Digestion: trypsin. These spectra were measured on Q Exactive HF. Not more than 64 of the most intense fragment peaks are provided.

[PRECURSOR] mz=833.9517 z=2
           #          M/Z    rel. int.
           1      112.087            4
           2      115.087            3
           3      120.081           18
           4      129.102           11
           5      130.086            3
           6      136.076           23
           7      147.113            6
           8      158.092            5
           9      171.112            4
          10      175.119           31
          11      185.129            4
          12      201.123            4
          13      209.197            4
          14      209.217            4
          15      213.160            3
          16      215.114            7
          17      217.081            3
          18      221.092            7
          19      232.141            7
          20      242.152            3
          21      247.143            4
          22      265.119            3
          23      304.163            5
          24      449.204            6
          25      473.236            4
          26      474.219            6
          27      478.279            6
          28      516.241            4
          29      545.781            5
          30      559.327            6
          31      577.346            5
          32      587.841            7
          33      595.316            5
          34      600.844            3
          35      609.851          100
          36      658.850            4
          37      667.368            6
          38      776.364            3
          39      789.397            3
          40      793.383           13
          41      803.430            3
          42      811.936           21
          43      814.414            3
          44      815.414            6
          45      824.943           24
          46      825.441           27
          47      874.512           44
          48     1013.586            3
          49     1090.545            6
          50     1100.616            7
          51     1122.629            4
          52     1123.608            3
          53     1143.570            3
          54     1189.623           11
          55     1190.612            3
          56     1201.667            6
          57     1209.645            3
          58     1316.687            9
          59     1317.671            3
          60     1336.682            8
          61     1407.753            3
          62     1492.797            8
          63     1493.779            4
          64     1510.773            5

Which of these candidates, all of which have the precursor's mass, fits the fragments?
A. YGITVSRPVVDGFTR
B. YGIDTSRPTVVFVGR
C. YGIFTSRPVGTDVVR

B. The b and y ions that match come to 4 for A, 16 for B and 5 for C.

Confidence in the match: firm, 99%
Peak identities: 112.087 is immonium R-NH3, 120.081 is immonium F, 136.076 is immonium Y, 158.092 is y1-NH3, 171.112 is int. GI, 175.119 is y1, 201.123 is int. TV, 215.114 is y2-NH3, 217.081 is int. DT, 221.092 is b2, 232.141 is y2, 247.143 is int. VF, 449.204 is b4, 478.279 is y4, 545.781 is b10++, 559.327 is y10++, 577.346 is y5, 595.316 is b11++, 600.844 is y11-H2O++, 609.851 is y11++, 658.850 is y12-NH3++, 667.368 is y12++, 776.364 is b7-NH3, 793.383 is b7, 824.943 is precursor-H2O++, 825.441 is precursor-NH3++, 874.512 is y8, 1013.586 is y9-NH3, 1090.545 is b10, 1100.616 is y10-NH3, 1189.623 is b11, 1201.667 is y11-NH3, 1316.687 is y12-NH3, 1336.682 is b12